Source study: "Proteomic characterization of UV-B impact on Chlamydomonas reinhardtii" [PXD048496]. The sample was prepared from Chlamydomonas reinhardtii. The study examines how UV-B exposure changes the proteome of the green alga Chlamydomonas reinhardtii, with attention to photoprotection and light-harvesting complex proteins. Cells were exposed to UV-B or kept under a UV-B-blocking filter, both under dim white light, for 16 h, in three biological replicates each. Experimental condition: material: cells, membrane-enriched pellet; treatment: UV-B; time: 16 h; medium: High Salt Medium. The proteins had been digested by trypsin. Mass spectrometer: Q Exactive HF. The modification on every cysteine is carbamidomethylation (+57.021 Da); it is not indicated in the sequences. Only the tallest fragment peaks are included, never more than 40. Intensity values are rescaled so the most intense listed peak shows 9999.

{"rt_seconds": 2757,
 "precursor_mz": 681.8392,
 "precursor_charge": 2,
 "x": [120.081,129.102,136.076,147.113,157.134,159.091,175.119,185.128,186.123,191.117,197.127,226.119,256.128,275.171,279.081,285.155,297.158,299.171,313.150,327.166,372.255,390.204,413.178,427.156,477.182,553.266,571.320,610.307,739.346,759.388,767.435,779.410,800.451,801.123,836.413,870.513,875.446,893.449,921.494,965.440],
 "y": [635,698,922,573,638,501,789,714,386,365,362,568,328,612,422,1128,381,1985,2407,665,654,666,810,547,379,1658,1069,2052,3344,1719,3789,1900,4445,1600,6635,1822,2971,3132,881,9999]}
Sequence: ALNVPEWYDAGK
Confidence: 0.99
Formula: C63H91N15O19; Theoretical neutral mass: 1361.6616 Da; Precursor error: +1.7 ppm; Intensity explained: 35%; Protein match: Chlorophyll a-b binding protein, chloroplastic (LhcI-4, Q75VY7); Organism: Chlamydomonas reinhardtii; Observed mass: 1361.664 Da
Marked peaks: 965.440 (y8) | 739.346 (y6) | 299.171 (b3) | 553.266 (y5) | 136.076 (Y immonium) | 185.128 (b2) | 129.102 (y1-H2O) | 390.204 (y4) | 157.134 (a2) | 275.171 (y3) | 147.113 (y1) | 159.091 (W immonium) | 186.123 (y2-H2O)